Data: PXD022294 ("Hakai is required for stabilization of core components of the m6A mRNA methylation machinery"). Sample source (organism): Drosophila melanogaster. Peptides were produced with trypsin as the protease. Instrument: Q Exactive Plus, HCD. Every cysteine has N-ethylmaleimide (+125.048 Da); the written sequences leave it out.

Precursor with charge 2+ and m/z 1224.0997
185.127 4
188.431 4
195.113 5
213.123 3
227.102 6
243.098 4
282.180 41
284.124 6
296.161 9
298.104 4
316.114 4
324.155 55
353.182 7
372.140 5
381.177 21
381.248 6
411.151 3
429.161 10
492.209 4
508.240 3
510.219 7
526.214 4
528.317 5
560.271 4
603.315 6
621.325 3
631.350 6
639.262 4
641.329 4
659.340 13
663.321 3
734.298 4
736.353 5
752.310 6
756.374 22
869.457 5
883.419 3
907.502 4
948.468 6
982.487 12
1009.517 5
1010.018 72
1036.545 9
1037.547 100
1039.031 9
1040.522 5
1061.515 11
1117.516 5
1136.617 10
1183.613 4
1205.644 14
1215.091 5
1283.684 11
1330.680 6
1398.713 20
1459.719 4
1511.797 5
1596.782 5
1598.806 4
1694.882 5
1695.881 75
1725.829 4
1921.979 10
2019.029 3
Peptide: (-17.03)-QTLPEGIEHEFFEYLGNLTAR
Est. probability: 0.90
Other contenders: none
Modified residues: cyclisation to pyroglutamate on the N-terminus
Precursor mass error: +1.8 ppm
Share of listed intensity explained: 10%
Cleavages seen: 10 of 20
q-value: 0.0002
Protein match: Nicotinate phosphoribosyltransferase (Naprt, Q9VQX4)
Protein positions: 94-114
Organism: Drosophila melanogaster
Precursor neutral mass: 2446.185 Da
Residues whose order the peaks leave open: Q1-L3, P4-E5, G6-I7, Y14-L15, G16-R21
Matched peaks: 631.350 -> y_6, 907.502 -> y_8, 948.468 -> y_16++, 1036.545 -> y_9, 1061.515 -> y_18++, 1117.516 -> b_10, 1183.613 -> y_10, 1215.091 -> prec-H2O++, 1330.680 -> y_11, 1459.719 -> y_12, 1596.782 -> y_13, 1725.829 -> y_14